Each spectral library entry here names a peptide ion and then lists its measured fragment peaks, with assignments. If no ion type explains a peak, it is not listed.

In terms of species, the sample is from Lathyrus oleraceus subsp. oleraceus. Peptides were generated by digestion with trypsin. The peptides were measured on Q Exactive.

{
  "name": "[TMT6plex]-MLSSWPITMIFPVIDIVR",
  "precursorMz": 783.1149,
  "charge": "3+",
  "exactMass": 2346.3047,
  "x": [958.569, 834.438, 816.429, 811.506, 806.444, 648.359, 630.348, 620.362, 615.382, 561.328, 538.320, 474.295, 425.239, 387.271, 361.211, 333.215, 312.191, 294.181, 245.129, 233.096, 230.170, 215.139, 197.129, 175.119, 169.134, 120.081],
  "int": [464, 1000, 230, 706, 654, 984, 236, 156, 108, 278, 90, 231, 274, 271, 163, 92, 136, 414, 98, 79, 311, 102, 163, 326, 210, 307],
  "assignment": ["y8", "b5", "b5-H2O", "y7", "a5", "b4", "b4-H2O", "a4", "y5", "b3", "int. PVIDI", "b2", "int. PVID", "y3", "b1", "a1", "int. PIT", "int. PIT-H2O", "int. FP", "int. TM", "intact tag", "int. IT", "int. PV", "y1", "int. PV-CO", "Imm-F"]
}
ID confidence: 0.90

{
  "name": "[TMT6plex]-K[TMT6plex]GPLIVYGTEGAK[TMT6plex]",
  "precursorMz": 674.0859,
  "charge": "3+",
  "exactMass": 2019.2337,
  "x": [1286.823, 1229.802, 1066.743, 1053.579, 1038.742, 967.670, 954.508, 939.676, 854.586, 826.591, 791.445, 741.500, 734.423, 713.507, 633.376, 616.456, 615.367, 587.428, 559.433, 504.334, 447.312, 376.275, 230.170, 136.075],
  "int": [47, 43, 348, 76, 106, 817, 157, 693, 1000, 982, 211, 112, 65, 30, 109, 37, 28, 122, 63, 281, 69, 151, 298, 82],
  "assignment": ["b8", "b7", "b6", "y8", "a6", "b5", "y7", "a5", "b4", "a4", "y6", "b3", "y5", "a3", "y4", "a2", "y4-H2O", "b1", "a1", "y3", "y2", "y1", "intact tag", "Imm-Y"]
}
ID confidence: 0.99

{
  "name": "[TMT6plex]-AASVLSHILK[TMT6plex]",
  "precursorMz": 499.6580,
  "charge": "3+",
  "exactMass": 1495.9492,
  "x": [758.461, 740.450, 730.467, 671.429, 643.433, 602.444, 558.345, 540.334, 530.350, 489.360, 459.277, 441.266, 431.282, 376.275, 372.244, 338.181, 301.207, 273.212, 251.150, 230.170, 225.098, 223.155, 207.087, 197.103, 110.072],
  "int": [513, 290, 57, 481, 45, 392, 708, 135, 198, 772, 636, 91, 56, 469, 163, 48, 125, 63, 43, 451, 118, 82, 37, 65, 1000],
  "assignment": ["b6", "b6-H2O", "a6", "b5", "a5", "y3", "b4", "b4-H2O", "a4", "y2", "b3", "b3-H2O", "a3", "y1", "b2", "int. LSH", "b1", "a1", "int. HI", "intact tag", "int. SH", "int. HI-CO", "int. SH-H2O", "int. SH-CO", "Imm-H"]
}
ID confidence: 0.99

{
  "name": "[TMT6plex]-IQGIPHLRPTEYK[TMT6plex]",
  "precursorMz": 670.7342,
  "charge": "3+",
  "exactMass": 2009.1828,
  "x": [2010.186, 1667.949, 1369.784, 1127.691, 1005.557, 875.529, 866.482, 769.429, 641.419, 613.425, 539.340, 528.335, 471.313, 376.276, 343.254, 315.259, 230.170, 110.072],
  "int": [627, 127, 291, 98, 115, 113, 380, 56, 490, 198, 92, 373, 152, 159, 207, 181, 1000, 78],
  "assignment": ["precursor", "y12", "y9", "b8-NH3", "y6-NH3", "b6", "y5", "y4", "b4", "a4", "y2", "b3", "b2", "y1", "b1", "a1", "intact tag", "Imm-H"]
}
ID confidence: 0.99

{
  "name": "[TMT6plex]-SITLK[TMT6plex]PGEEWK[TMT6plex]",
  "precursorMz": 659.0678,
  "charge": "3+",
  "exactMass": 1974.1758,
  "x": [1975.182, 1284.794, 1001.677, 974.514, 973.680, 877.462, 707.420, 691.396, 666.387, 644.416, 562.354, 531.333, 430.285, 413.167, 402.291, 376.275, 317.202, 289.207, 230.170],
  "int": [318, 51, 171, 484, 137, 51, 52, 72, 49, 71, 127, 215, 107, 40, 80, 252, 188, 41, 1000],
  "assignment": ["precursor", "b8", "b5", "y6", "a5", "y5", "b9++", "y3", "y7++", "b4", "y2", "b3", "b2", "int. PGEE", "a2", "y1", "b1", "a1", "intact tag"]
}
ID confidence: 0.99